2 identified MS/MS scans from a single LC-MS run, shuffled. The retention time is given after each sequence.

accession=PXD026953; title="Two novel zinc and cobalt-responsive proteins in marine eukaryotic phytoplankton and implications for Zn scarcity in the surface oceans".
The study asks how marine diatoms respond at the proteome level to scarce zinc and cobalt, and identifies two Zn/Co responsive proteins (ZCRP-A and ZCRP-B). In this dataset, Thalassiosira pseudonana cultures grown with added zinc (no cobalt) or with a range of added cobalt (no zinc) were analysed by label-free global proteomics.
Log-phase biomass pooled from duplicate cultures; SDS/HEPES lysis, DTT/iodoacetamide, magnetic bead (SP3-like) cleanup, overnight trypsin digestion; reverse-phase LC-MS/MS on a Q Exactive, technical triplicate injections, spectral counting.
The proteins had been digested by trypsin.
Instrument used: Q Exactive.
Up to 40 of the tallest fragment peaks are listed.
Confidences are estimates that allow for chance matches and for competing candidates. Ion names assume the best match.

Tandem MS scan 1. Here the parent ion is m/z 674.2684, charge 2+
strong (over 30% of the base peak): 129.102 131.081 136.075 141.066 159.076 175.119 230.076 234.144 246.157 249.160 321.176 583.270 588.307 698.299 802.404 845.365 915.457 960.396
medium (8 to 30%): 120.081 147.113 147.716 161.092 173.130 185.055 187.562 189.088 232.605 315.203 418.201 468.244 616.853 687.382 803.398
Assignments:
* 120.081 = F immonium
* 129.102 = y1-18
* 131.081 = a2
* 141.066 = b2-18
* 147.113 = y1
* 159.076 = b2
* 230.076 = int DN
* 234.144 = y2
* 321.176 = y3
* 468.244 = y4
* 583.270 = y5
* 698.299 = y6
* 845.365 = y7
* 960.396 = y8
Interpretation: ASDNDFDDFSSK
ID confidence: 99%
Recorded at 79.9 min

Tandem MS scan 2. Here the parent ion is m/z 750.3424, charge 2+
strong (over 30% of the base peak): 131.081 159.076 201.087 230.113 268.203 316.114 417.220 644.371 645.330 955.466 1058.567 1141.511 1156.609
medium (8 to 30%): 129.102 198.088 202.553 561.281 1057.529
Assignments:
* 131.081 = a2
* 159.076 = b2
* 201.087 = int AE
* 230.113 = b3
* 316.114 = int EGE
* 417.220 = y3
* 645.330 = y5
* 955.466 = y7
Interpretation: SAAEGEFYIDQNR
ID confidence: 99%
Recorded at 92.1 min